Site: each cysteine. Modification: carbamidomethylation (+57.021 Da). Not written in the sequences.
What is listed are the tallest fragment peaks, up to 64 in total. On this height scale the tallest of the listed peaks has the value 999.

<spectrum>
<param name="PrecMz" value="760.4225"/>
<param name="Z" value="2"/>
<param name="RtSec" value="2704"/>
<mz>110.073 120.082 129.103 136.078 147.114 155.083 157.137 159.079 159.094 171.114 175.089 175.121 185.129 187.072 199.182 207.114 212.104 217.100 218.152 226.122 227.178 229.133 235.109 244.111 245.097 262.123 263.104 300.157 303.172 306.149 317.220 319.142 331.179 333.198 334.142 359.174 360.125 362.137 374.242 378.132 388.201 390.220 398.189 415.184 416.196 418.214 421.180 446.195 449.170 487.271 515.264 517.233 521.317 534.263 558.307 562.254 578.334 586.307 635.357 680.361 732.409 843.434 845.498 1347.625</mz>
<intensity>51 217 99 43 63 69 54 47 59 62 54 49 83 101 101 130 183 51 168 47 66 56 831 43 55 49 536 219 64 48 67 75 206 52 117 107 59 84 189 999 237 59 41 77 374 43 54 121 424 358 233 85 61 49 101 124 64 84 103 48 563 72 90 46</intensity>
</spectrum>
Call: DFDALLIPGGFGVAK
Probability correct: 0.99
Could also be: none in contention
Precursor mass error: +14.6 ppm
Bonds covered: 13 of 14
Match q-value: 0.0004
Neutral mass: 1518.830 Da
Order taken from the database: D1-F2
Assignments:
- 147.114: y1
- 218.152: y2
- 317.220: y3
- 374.242: y4
- 521.317: y5
- 578.334: y6
- 635.357: y7
- 732.409: y8
- 845.498: y9
- 263.104: b2
- 378.132: b3
- 449.170: b4
- 562.254: b5
- 129.103: y1-H2O
- 245.097: b2-H2O
- 360.125: b3-H2O
- 235.109: a2
- 534.263: a5
- 155.083: int PG
- 157.137: int AL-CO
- 159.079: int DA-CO
- 171.114: int VA
- 185.129: int AL
- 187.072: int DA
- 199.182: int LL-CO
- 212.104: int PGG
- 227.178: int LL
- 262.123: int GGF
- 300.157: int DAL
- 319.142: int GGFG
- 334.142: int FDA
- 359.174: int PGGF
- 416.196: int PGGFG
- 515.264: int PGGFGV
- 120.082: imm(F)

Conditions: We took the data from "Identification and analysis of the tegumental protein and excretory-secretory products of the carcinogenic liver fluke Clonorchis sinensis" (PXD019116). Species in the dataset: Rattus norvegicus and Clonorchis sinensis. Conditions of this sample: time: adult stage. Proteolysis: trypsin. Instrument | LTQ Orbitrap Elite.